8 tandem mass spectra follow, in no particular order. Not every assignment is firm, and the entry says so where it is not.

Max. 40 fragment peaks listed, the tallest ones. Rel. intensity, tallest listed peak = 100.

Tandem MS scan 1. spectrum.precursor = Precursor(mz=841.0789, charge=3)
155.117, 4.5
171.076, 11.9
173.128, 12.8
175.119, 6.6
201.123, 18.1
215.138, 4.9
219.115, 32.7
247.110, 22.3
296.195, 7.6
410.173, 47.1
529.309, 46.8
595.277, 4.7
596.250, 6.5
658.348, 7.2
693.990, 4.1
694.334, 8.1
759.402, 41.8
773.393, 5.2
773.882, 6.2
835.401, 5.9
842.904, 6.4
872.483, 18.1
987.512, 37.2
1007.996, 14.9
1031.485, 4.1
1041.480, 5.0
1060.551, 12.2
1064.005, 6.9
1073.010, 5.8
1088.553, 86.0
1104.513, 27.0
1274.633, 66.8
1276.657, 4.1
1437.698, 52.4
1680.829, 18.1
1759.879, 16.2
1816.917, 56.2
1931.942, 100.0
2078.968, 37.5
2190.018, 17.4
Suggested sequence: ISIEM(ox)N(deam)GTLEDQLSHLKQYER (prob. 90%)
Modified residues: oxidation on M5 and deamidation on N6
Calculated monoisotopic mass: 2520.2166 Da
Share of listed intensity explained: 36%
Source protein: Alpha-actinin-4 (ACTN4, O43707)
Measured neutral mass: 2520.215 Da
Assigned peaks:
155.117, 4.5 none
171.076, 11.9 none
173.128, 12.8 a2
175.119, 6.6 y1
201.123, 18.1 b2
215.138, 4.9 none
219.115, 32.7 none
247.110, 22.3 none
296.195, 7.6 b3-H2O
410.173, 47.1 none
529.309, 46.8 none
595.277, 4.7 y4
596.250, 6.5 none
658.348, 7.2 none
693.990, 4.1 none
694.334, 8.1 none
759.402, 41.8 none
773.393, 5.2 none
773.882, 6.2 none
835.401, 5.9 precursor-NH3+++
842.904, 6.4 none
872.483, 18.1 none
987.512, 37.2 none
1007.996, 14.9 none
1031.485, 4.1 y17-NH3++
1041.480, 5.0 none
1060.551, 12.2 y8
1064.005, 6.9 none
1073.010, 5.8 none
1088.553, 86.0 none
1104.513, 27.0 y18++
1274.633, 66.8 none
1276.657, 4.1 none
1437.698, 52.4 none
1680.829, 18.1 none
1759.879, 16.2 y14
1816.917, 56.2 y15
1931.942, 100.0 y16
2078.968, 37.5 y17
2190.018, 17.4 y18-H2O

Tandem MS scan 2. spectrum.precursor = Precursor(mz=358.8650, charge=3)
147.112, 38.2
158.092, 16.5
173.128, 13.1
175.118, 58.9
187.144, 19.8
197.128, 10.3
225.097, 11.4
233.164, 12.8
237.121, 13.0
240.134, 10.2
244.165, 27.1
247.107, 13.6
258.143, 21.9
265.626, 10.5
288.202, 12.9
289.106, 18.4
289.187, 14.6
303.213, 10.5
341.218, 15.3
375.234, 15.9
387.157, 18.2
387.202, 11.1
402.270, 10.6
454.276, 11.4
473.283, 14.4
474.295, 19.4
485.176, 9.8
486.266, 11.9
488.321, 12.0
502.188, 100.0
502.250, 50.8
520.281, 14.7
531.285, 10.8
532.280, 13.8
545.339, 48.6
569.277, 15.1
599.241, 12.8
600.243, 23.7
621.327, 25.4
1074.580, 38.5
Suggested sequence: (+26)-HQTHGSLLR (prob. 75%)
Measured neutral mass: 1073.573 Da
Assigned peaks:
147.112, 38.2 none
158.092, 16.5 y1-NH3
173.128, 13.1 none
175.118, 58.9 y1
187.144, 19.8 none
197.128, 10.3 none
225.097, 11.4 none
233.164, 12.8 none
237.121, 13.0 none
240.134, 10.2 none
244.165, 27.1 none
247.107, 13.6 none
258.143, 21.9 none
265.626, 10.5 b4++
288.202, 12.9 y2
289.106, 18.4 none
289.187, 14.6 none
303.213, 10.5 none
341.218, 15.3 none
375.234, 15.9 none
387.157, 18.2 none
387.202, 11.1 none
402.270, 10.6 none
454.276, 11.4 none
473.283, 14.4 none
474.295, 19.4 none
485.176, 9.8 none
486.266, 11.9 none
488.321, 12.0 y4
502.188, 100.0 none
502.250, 50.8 none
520.281, 14.7 none
531.285, 10.8 none
532.280, 13.8 none
545.339, 48.6 y5
569.277, 15.1 none
599.241, 12.8 none
600.243, 23.7 none
621.327, 25.4 none
1074.580, 38.5 precursor

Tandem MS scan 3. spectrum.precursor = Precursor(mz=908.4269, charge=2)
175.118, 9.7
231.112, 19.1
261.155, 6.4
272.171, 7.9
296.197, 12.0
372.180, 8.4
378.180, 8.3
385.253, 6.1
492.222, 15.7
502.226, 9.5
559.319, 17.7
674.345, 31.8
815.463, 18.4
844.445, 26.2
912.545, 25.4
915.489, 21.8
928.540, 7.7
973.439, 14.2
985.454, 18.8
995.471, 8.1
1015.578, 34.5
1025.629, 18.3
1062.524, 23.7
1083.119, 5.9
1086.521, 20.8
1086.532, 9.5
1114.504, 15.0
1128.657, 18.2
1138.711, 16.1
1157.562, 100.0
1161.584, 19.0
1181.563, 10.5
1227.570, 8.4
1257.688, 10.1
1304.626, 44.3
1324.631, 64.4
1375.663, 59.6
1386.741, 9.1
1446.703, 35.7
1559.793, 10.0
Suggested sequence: (+26)-FGFNPLEFENFSWR (prob. 85%)
Modified residues: an acetaldehyde adduct on the N-terminus
Calculated monoisotopic mass: 1814.8417 Da
Share of listed intensity explained: 19%
Source protein: Laminin subunit alpha-5 (LAMA5, O15230)
Measured neutral mass: 1814.839 Da
Assigned peaks:
175.118, 9.7 y1
231.112, 19.1 b2
261.155, 6.4 none
272.171, 7.9 none
296.197, 12.0 none
372.180, 8.4 none
378.180, 8.3 b3
385.253, 6.1 none
492.222, 15.7 b4
502.226, 9.5 none
559.319, 17.7 none
674.345, 31.8 none
815.463, 18.4 none
844.445, 26.2 none
912.545, 25.4 none
915.489, 21.8 none
928.540, 7.7 none
973.439, 14.2 none
985.454, 18.8 y7
995.471, 8.1 none
1015.578, 34.5 none
1025.629, 18.3 none
1062.524, 23.7 none
1083.119, 5.9 none
1086.521, 20.8 none
1086.532, 9.5 none
1114.504, 15.0 y8
1128.657, 18.2 none
1138.711, 16.1 none
1157.562, 100.0 none
1161.584, 19.0 none
1181.563, 10.5 none
1227.570, 8.4 y9
1257.688, 10.1 none
1304.626, 44.3 none
1324.631, 64.4 y10
1375.663, 59.6 none
1386.741, 9.1 none
1446.703, 35.7 none
1559.793, 10.0 none

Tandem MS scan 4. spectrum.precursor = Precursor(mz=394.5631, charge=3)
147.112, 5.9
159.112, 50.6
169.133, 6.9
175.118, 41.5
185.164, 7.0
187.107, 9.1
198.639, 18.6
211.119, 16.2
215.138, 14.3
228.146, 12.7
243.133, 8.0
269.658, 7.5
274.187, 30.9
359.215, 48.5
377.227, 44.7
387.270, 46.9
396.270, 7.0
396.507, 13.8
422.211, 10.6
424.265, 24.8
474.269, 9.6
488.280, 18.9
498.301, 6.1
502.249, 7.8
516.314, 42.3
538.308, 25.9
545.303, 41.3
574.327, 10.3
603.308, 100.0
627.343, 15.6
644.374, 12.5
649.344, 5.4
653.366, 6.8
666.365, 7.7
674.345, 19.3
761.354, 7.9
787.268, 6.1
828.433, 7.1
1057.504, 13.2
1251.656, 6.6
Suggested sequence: (cam)-GIPGRQGAAGLK (prob. 40%)
Measured neutral mass: 1180.667 Da
Assigned peaks:
147.112, 5.9 y1
159.112, 50.6 y3++
169.133, 6.9 none
175.118, 41.5 none
185.164, 7.0 none
187.107, 9.1 none
198.639, 18.6 none
211.119, 16.2 none
215.138, 14.3 none
228.146, 12.7 none
243.133, 8.0 none
269.658, 7.5 b5++
274.187, 30.9 none
359.215, 48.5 none
377.227, 44.7 none
387.270, 46.9 none
396.270, 7.0 none
396.507, 13.8 none
422.211, 10.6 none
424.265, 24.8 int(IPGR)
474.269, 9.6 none
488.280, 18.9 none
498.301, 6.1 none
502.249, 7.8 none
516.314, 42.3 y6
538.308, 25.9 b5
545.303, 41.3 none
574.327, 10.3 none
603.308, 100.0 none
627.343, 15.6 y7-NH3
644.374, 12.5 y7
649.344, 5.4 b6-NH3
653.366, 6.8 none
666.365, 7.7 b6
674.345, 19.3 none
761.354, 7.9 none
787.268, 6.1 none
828.433, 7.1 none
1057.504, 13.2 none
1251.656, 6.6 none

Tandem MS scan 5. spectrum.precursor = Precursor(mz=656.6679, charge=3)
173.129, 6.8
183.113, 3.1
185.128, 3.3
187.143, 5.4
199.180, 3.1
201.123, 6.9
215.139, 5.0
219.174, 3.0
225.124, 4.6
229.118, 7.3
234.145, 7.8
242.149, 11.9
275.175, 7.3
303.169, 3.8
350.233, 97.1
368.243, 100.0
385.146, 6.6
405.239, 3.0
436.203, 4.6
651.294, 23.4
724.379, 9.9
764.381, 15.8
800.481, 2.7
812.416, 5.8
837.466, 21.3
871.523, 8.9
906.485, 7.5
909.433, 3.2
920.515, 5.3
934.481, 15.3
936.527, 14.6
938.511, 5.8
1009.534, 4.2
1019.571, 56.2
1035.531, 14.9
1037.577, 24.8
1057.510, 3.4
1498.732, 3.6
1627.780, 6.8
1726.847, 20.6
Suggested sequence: LQVELDNVTGLLSQSDSK and a sodium ion in place of a proton (+21.982 Da), position not fixed by the fragments (prob. 90%)
Source protein: Myosin-9 (MYH9, P35579)
Measured neutral mass: 1966.982 Da
Assigned peaks:
173.129, 6.8 none
183.113, 3.1 none
185.128, 3.3 none
187.143, 5.4 none
199.180, 3.1 none
201.123, 6.9 none
215.139, 5.0 none
219.174, 3.0 none
225.124, 4.6 b2-NH3
229.118, 7.3 none
234.145, 7.8 y2
242.149, 11.9 b2
275.175, 7.3 none
303.169, 3.8 none
350.233, 97.1 none
368.243, 100.0 none
385.146, 6.6 none
405.239, 3.0 none
436.203, 4.6 y4
651.294, 23.4 y6
724.379, 9.9 none
764.381, 15.8 y7
800.481, 2.7 none
812.416, 5.8 none
837.466, 21.3 none
871.523, 8.9 none
906.485, 7.5 none
909.433, 3.2 none
920.515, 5.3 none
934.481, 15.3 y9
936.527, 14.6 none
938.511, 5.8 none
1009.534, 4.2 none
1019.571, 56.2 none
1035.531, 14.9 y10
1037.577, 24.8 none
1057.510, 3.4 none
1498.732, 3.6 y14
1627.780, 6.8 y15
1726.847, 20.6 y16

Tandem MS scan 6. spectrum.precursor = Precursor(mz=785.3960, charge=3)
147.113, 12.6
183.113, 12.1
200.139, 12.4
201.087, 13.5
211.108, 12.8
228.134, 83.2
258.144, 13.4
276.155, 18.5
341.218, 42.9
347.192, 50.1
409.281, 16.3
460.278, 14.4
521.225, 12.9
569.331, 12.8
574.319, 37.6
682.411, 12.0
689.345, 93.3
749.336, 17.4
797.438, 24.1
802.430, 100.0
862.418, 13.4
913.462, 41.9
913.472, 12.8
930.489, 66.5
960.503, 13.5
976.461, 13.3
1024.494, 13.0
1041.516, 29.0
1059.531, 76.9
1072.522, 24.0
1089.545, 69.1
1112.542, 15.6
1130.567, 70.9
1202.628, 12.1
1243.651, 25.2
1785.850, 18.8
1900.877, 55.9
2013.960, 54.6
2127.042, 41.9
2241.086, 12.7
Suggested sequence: LNLLDLDYELAEQLDNIAEK and a sodium ion in place of a proton (+21.982 Da), position not fixed by the fragments (prob. 90%)
Source protein: Collagen alpha-3(VI) chain (COL6A3, P12111)
Measured neutral mass: 2353.166 Da
Assigned peaks:
147.113, 12.6 y1
183.113, 12.1 none
200.139, 12.4 a2
201.087, 13.5 int(AE)
211.108, 12.8 b2-NH3
228.134, 83.2 b2
258.144, 13.4 y2-H2O
276.155, 18.5 y2
341.218, 42.9 b3
347.192, 50.1 y3
409.281, 16.3 none
460.278, 14.4 y4
521.225, 12.9 int(LDYE)
569.331, 12.8 b5
574.319, 37.6 y5
682.411, 12.0 b6
689.345, 93.3 y6
749.336, 17.4 none
797.438, 24.1 b7
802.430, 100.0 y7
862.418, 13.4 none
913.462, 41.9 y8-NH3
913.472, 12.8 none
930.489, 66.5 y8
960.503, 13.5 b8
976.461, 13.3 none
1024.494, 13.0 none
1041.516, 29.0 none
1059.531, 76.9 none
1072.522, 24.0 b9-NH3
1089.545, 69.1 b9
1112.542, 15.6 y19-NH3++
1130.567, 70.9 none
1202.628, 12.1 b10
1243.651, 25.2 none
1785.850, 18.8 y15
1900.877, 55.9 y16
2013.960, 54.6 y17
2127.042, 41.9 y18
2241.086, 12.7 y19

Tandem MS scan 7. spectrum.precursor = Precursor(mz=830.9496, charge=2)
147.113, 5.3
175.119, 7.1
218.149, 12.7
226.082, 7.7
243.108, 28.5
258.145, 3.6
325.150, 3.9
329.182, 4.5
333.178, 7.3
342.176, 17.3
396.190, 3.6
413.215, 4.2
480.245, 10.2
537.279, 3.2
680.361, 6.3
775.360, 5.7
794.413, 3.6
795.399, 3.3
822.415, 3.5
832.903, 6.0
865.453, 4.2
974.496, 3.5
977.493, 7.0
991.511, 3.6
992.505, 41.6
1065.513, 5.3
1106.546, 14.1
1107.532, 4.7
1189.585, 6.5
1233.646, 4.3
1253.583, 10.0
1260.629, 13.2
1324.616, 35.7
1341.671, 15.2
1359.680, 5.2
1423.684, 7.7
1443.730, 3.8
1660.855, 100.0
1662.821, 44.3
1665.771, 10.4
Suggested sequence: TGVAVNK(me)PAEFTVDAK (prob. 35%) or TGVAVNKPAE(me)FTVDAK (prob. 5%)
Measured neutral mass: 1659.885 Da
Assigned peaks, taking the likeliest candidate:
147.113, 5.3 y1
175.119, 7.1 none
218.149, 12.7 y2
226.082, 7.7 none
243.108, 28.5 none
258.145, 3.6 b3
325.150, 3.9 none
329.182, 4.5 b4
333.178, 7.3 y3
342.176, 17.3 none
396.190, 3.6 none
413.215, 4.2 none
480.245, 10.2 y9-H2O++
537.279, 3.2 none
680.361, 6.3 y6
775.360, 5.7 none
794.413, 3.6 none
795.399, 3.3 none
822.415, 3.5 none
832.903, 6.0 none
865.453, 4.2 none
974.496, 3.5 none
977.493, 7.0 y9
991.511, 3.6 none
992.505, 41.6 none
1065.513, 5.3 none
1106.546, 14.1 none
1107.532, 4.7 none
1189.585, 6.5 none
1233.646, 4.3 y11
1253.583, 10.0 none
1260.629, 13.2 none
1324.616, 35.7 none
1341.671, 15.2 none
1359.680, 5.2 none
1423.684, 7.7 none
1443.730, 3.8 none
1660.855, 100.0 none
1662.821, 44.3 none
1665.771, 10.4 none

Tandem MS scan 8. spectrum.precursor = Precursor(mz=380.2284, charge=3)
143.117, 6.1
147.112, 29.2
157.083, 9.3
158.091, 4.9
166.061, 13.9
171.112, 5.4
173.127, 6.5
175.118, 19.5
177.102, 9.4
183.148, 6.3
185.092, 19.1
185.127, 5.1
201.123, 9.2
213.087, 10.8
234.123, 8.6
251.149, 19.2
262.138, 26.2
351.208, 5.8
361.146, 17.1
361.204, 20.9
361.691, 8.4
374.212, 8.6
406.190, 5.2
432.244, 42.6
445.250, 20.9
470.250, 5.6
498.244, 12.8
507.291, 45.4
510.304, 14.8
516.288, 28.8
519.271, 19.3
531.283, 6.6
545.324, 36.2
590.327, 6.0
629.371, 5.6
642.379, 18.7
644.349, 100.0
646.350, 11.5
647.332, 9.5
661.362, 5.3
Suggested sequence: (+26)-KAQGVLAAQAR (prob. 55%)
Measured neutral mass: 1137.663 Da
Assigned peaks:
143.117, 6.1 none
147.112, 29.2 none
157.083, 9.3 none
158.091, 4.9 y1-NH3
166.061, 13.9 none
171.112, 5.4 none
173.127, 6.5 none
175.118, 19.5 y1
177.102, 9.4 none
183.148, 6.3 none
185.092, 19.1 none
185.127, 5.1 none
201.123, 9.2 none
213.087, 10.8 none
234.123, 8.6 none
251.149, 19.2 none
262.138, 26.2 none
351.208, 5.8 none
361.146, 17.1 none
361.204, 20.9 none
361.691, 8.4 none
374.212, 8.6 y3
406.190, 5.2 none
432.244, 42.6 none
445.250, 20.9 y4
470.250, 5.6 none
498.244, 12.8 none
507.291, 45.4 none
510.304, 14.8 b5
516.288, 28.8 y5
519.271, 19.3 none
531.283, 6.6 none
545.324, 36.2 none
590.327, 6.0 none
629.371, 5.6 y6
642.379, 18.7 none
644.349, 100.0 none
646.350, 11.5 none
647.332, 9.5 none
661.362, 5.3 none

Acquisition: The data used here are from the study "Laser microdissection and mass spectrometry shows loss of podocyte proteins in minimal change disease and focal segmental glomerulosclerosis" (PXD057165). The sample under study is from Homo sapiens. Cleaved with trypsin. Spectrometer: Q Exactive.